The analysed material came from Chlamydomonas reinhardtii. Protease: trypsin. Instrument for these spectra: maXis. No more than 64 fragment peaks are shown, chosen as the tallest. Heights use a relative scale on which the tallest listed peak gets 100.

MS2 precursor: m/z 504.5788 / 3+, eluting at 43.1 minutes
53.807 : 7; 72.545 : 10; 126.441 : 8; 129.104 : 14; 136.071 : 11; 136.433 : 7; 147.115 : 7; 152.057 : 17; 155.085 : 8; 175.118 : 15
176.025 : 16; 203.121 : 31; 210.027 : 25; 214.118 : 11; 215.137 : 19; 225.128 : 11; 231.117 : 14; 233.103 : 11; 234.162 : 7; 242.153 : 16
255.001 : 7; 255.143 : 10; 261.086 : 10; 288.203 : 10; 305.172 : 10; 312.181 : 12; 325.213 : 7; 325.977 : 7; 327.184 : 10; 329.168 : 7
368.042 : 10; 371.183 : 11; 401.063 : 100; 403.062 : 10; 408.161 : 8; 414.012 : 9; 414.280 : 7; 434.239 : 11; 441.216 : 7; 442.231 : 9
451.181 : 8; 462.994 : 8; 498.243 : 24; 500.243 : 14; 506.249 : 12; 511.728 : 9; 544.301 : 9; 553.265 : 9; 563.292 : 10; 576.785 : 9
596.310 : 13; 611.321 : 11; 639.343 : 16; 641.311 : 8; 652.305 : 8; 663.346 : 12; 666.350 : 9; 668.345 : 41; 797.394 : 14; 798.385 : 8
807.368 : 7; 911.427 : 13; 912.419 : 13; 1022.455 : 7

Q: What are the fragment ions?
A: {"175.118": "y1", "203.121": "a2", "231.117": "b2", "312.181": "y2", "441.216": "y3", "498.243": "y4", "511.728": "y9-NH3²⁺", "576.785": "y10²⁺", "611.321": "y5", "641.311": "y11²⁺", "668.345": "y6", "797.394": "y7", "911.427": "y8", "1022.455": "y9-NH3"}

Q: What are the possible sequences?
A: VMEIQNEGLGEHR (prob. 0.99)

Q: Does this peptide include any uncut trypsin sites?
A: No.